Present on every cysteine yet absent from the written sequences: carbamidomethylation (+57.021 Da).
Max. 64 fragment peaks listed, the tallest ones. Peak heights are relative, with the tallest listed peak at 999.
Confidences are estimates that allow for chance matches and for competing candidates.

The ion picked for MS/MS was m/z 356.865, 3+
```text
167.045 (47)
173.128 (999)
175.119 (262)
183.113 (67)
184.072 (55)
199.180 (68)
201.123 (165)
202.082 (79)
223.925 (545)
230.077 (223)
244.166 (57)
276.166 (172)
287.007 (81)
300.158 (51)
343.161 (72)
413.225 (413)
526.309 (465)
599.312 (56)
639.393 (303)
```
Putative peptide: SINDLLHTR (near certain)
Modifications: none
Formula: C45H77N15O15
Calculated monoisotopic mass: 1067.5724 Da
Species: Cajanus cajan
Neutral mass: 1067.573 Da
Matched peaks:
a2	173.128
y4	526.309
y3	413.225
y5	639.393
y1	175.119
int. ND	230.077
y2	276.166
b2	201.123
int. ND-CO	202.082
int. IND	343.161
b2-H2O	183.113

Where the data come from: organism=Cajanus cajan. The sample: material: leaf. The peptides result from digestion with trypsin. The measurements were made on Q Exactive HF.